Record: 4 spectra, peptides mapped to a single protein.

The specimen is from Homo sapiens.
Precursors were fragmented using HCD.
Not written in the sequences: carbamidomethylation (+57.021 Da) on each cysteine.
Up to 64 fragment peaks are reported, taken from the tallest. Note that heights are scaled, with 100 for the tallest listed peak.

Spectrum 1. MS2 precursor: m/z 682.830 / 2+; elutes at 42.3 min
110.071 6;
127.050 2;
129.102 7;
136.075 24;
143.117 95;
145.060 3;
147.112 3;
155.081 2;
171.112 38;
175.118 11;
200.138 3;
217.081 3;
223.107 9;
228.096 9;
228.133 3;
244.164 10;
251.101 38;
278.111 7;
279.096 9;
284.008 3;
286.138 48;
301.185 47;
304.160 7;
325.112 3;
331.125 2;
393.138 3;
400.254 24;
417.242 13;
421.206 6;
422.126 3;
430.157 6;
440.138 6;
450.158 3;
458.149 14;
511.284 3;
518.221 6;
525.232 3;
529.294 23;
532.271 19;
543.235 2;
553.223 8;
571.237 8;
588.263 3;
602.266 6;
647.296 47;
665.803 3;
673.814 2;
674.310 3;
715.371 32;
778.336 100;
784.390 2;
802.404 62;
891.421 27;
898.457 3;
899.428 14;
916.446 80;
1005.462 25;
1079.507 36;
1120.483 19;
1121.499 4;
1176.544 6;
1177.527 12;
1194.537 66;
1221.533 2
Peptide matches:
1. GIDYNSWEVGPK (fairly confident, 90%)
Ions assigned: 129.102 y1-H2O | 136.075 imm(Y) | 143.117 a2 | 147.112 y1 | 155.081 internal-GP | 171.112 b2 | 244.164 y2 | 251.101 internal-DY-CO | 278.111 internal-YN | 279.096 internal-DY | 286.138 b3 | 301.185 y3 | 393.138 internal-DYN | 400.254 y4 | 511.284 y5-H2O | 529.294 y5 | 673.814 prec-H2O++ | 674.310 prec-NH3++ | 715.371 y6 | 784.390 y7-H2O | 802.404 y7 | 899.428 y8-NH3 | 916.446 y8 | 1079.507 y9 | 1194.537 y10

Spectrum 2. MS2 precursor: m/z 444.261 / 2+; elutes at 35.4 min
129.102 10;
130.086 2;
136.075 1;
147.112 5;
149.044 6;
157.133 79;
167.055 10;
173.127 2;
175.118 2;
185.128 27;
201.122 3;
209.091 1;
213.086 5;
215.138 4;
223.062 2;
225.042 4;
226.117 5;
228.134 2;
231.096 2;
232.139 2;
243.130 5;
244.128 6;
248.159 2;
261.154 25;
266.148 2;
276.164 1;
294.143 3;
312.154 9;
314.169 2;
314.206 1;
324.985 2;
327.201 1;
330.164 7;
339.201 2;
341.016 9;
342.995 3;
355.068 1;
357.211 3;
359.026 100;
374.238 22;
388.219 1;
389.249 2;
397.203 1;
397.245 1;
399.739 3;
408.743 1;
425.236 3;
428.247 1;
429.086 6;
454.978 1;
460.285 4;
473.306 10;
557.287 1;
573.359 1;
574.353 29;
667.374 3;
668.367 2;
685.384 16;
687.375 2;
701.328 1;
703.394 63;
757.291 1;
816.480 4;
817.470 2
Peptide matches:
1. ALETVLNK (confident, 99%)
Ions assigned: 129.102 y1-H2O | 130.086 y1-NH3 | 147.112 y1 | 157.133 a2 | 173.127 internal-TV-CO | 185.128 b2 | 201.122 internal-TV | 213.086 internal-ET-H2O | 215.138 internal-LE-CO | 228.134 internal-LN | 231.096 internal-ET | 243.130 internal-LE | 244.128 y2-NH3 | 261.154 y2 | 312.154 internal-ETV-H2O | 314.169 b3 | 314.206 internal-TVL | 327.201 internal-VLN | 330.164 internal-ETV | 357.211 y3-NH3 | 374.238 y3 | 397.203 b4-H2O | 399.739 y7-H2O++ | 408.743 y7++ | 428.247 internal-TVLN | 473.306 y4 | 574.353 y5 | 685.384 y6-H2O | 703.394 y6 | 816.480 y7

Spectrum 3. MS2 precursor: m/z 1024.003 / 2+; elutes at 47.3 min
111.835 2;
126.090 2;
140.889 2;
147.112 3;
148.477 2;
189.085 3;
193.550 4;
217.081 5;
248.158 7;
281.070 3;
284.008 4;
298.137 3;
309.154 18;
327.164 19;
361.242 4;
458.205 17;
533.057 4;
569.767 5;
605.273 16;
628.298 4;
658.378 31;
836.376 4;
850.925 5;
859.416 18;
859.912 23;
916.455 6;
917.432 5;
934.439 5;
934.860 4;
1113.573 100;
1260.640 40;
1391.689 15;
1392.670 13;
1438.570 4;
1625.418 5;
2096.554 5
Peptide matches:
1. SELPTQMFPEGATPAEITK (confident, 99%)
Ions assigned: 147.112 y1 | 189.085 a2 | 217.081 b2 | 248.158 y2 | 298.137 internal-PAE | 309.154 internal-PTQ-H2O | 327.164 internal-PTQ | 361.242 y3 | 458.205 internal-PTQM | 605.273 internal-PTQMF | 658.378 y6 | 850.925 y16-NH3++ | 859.416 y16++ | 859.912 y16++ isotope | 934.439 b8 | 1113.573 y11 | 1260.640 y12 | 1391.689 y13

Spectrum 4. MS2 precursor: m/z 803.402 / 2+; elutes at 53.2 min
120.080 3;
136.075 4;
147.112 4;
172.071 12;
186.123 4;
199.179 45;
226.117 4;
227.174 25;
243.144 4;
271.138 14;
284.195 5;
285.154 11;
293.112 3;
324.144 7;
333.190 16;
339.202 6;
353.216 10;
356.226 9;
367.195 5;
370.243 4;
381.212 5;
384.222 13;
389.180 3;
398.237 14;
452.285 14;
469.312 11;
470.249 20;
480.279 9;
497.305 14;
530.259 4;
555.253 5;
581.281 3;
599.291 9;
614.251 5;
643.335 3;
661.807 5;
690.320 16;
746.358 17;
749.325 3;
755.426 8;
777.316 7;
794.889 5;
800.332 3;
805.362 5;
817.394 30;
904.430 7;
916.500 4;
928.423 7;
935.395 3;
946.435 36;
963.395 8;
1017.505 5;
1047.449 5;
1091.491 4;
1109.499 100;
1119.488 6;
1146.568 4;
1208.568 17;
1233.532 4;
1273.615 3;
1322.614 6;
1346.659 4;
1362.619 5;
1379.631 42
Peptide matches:
1. LLGNVYEAFEHWK (confident, 99%)
Ions assigned: 120.080 imm(F) | 136.075 imm(Y) | 147.112 y1 | 172.071 internal-GN | 199.179 a2 | 227.174 b2 | 271.138 internal-GNV | 284.195 b3 | 285.154 internal-LGN | 293.112 internal-YE | 324.144 internal-HW | 333.190 y2 | 370.243 a4 | 381.212 b4-NH3 | 384.222 internal-LGNV | 398.237 b4 | 469.312 a5 | 470.249 y3 | 480.279 b5-NH3 | 497.305 b5 | 555.253 y8++ | 581.281 y4-H2O | 599.291 y4 | 643.335 b6-NH3 | 661.807 y10++ | 690.320 y11++ | 746.358 y5 | 794.889 prec-NH3++ | 817.394 y6 | 928.423 y7-H2O | 946.435 y7 | 1091.491 y8-H2O | 1109.499 y8 | 1208.568 y9 | 1273.615 b11 | 1322.614 y10 | 1379.631 y11

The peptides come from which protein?
Protein AAR2 homolog (AAR2, Q9Y312).

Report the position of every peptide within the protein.
GIDYNSWEVGPK (33-44), SELPTQMFPEGATPAEITK (209-227), ALETVLNK (235-242), LLGNVYEAFEHWK (263-275).

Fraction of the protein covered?
Sequence coverage: 52/384 residues, 14%.